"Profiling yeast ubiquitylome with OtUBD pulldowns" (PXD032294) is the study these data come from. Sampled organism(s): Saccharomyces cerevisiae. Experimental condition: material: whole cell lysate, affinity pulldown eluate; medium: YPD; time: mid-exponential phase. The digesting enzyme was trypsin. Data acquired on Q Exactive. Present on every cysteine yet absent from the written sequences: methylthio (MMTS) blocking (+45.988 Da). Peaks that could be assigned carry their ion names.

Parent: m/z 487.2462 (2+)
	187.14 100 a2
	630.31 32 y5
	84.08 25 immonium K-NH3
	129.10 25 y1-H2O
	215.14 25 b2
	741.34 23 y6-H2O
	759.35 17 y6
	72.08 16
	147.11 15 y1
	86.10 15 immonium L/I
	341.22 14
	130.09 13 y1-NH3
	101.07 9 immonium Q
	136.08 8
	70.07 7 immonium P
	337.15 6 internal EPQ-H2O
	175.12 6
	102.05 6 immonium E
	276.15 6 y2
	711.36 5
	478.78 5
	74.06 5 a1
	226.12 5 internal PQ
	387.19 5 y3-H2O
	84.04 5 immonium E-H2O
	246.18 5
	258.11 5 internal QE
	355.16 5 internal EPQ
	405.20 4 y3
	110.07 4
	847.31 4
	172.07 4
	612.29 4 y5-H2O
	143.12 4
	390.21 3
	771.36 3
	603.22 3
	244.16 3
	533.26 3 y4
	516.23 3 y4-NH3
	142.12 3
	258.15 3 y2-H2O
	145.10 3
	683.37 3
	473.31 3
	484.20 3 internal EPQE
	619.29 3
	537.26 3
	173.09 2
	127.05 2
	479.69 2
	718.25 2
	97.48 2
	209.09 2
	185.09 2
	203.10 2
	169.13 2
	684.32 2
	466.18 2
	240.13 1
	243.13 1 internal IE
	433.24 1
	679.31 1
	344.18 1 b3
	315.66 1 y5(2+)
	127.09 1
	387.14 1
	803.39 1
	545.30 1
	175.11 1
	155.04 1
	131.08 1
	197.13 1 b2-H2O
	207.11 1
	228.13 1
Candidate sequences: {"TIEPQEEK": "99%"}
Formula: C41H68N10O17
Precursor mass error: +1.5 ppm
Explained intensity: 73%
Bond coverage: 6 of 7
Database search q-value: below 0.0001
From protein: Binder of USO1 and GRH1 protein 1 (BUG1, Q12191)
Position in protein: 148-155
Species: Saccharomyces cerevisiae
Residues the ladder does not order: T1-I2